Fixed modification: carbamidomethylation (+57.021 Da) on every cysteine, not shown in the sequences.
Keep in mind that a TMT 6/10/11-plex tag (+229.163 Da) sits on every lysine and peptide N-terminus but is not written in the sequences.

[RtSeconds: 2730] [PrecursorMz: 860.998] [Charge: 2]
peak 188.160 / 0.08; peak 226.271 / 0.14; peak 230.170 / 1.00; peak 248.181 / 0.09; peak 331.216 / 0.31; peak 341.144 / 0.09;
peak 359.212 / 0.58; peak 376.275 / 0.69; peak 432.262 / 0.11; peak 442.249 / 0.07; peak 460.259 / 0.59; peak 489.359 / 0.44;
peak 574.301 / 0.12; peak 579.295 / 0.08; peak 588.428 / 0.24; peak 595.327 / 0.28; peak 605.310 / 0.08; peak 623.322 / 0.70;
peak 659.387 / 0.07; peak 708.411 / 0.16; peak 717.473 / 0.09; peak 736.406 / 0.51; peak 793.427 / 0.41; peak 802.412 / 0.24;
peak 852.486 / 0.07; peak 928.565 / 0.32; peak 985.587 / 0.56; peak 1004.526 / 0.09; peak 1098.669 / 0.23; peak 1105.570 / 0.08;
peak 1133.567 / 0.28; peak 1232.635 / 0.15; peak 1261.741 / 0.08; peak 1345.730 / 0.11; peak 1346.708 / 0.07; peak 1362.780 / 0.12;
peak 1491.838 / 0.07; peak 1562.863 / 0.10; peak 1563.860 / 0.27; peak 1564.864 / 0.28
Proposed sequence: ETYLGPNEVLK - high, 99%
PTMs: only the fixed ones; Elemental formula: C73[13C]8H131N15[15N]2O23; Share of listed intensity explained: 84%; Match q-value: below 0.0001; Organism: Homo sapiens; Neutral mass: 1719.981 Da
Interpreted peaks: 230.170 (tag ion), 623.322 (b3), 376.275 (y1), 460.259 (b2), 359.212 (b1), 985.587 (y7), 736.406 (b4), 489.359 (y2), 793.427 (b5), 928.565 (y6), 331.216 (a1), 1133.567 (b8), 595.327 (a3), 588.428 (y3), 1098.669 (y8), 708.411 (a4), 1232.635 (b9), 1362.780 (y10), 1345.730 (b10), 432.262 (a2), 1004.526 (b7), 341.144 (PNE internal), 717.473 (y4), 1261.741 (y9), 605.310 (b3-H2O), 1105.570 (a8), 442.249 (b2-H2O), 852.486 (parent-NH3(2+))

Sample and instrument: Biological source: Homo sapiens. Recorded for this sample: strain: SaOS-2; material: osteosarcoma cells; tmt mix: MST4 overexpression and empty vector control, three replicates each. Protein cleavage by trypsin. For these measurements the instrument was Orbitrap Fusion and fragmentation was done by HCD.